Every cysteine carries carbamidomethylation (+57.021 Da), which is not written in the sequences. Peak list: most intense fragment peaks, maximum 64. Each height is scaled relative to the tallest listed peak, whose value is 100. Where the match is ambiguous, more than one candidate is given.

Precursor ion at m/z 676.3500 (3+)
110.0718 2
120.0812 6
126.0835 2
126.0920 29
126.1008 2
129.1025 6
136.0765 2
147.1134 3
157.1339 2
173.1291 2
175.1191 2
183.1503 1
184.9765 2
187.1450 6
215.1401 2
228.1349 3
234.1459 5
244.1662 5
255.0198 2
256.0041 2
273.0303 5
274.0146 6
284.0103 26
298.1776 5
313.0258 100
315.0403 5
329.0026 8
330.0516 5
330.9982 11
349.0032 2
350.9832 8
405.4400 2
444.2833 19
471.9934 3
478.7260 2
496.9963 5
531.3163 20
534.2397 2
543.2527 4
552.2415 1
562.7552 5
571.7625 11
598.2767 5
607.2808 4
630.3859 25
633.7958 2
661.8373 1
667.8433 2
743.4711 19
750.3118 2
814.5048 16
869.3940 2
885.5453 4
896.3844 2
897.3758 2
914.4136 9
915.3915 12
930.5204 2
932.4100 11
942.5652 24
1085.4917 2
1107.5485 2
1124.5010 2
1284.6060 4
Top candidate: ESPHTSEFK(ac)GAALVSPISK
Match probability: 0.90
PTMs: acetylation on K9 | Elemental formula: C90H143N23O30 | Share of listed intensity explained: 48% | Cleavages seen: 11 of 18 | Organism: Homo sapiens | Neutral mass: 2026.028 Da
Peak labels:
  110.0718 immonium H
  120.0812 immonium F
  126.0920 immonium K(ac)-NH3
  129.1025 y1-H2O
  147.1134 y1
  228.1349 internal-K(ac)G
  234.1459 y2
  298.1776 internal-SPI
  444.2833 y4
  531.3163 y5
  543.2527 b9++
  552.2415 b5
  562.7552 b10-H2O++
  571.7625 b10++
  598.2767 b11-H2O++
  607.2808 b11++
  630.3859 y6
  633.7958 b12-H2O++
  743.4711 y7
  750.3118 b7-H2O
  814.5048 y8
  885.5453 y9
  897.3758 b8-H2O
  915.3915 b8
  942.5652 y10
  1085.4917 b9
  1124.5010 b10-H2O

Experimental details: The sample analysed here came from Homo sapiens. Peptides were generated by digestion with trypsin. Note that fragmentation was by HCD.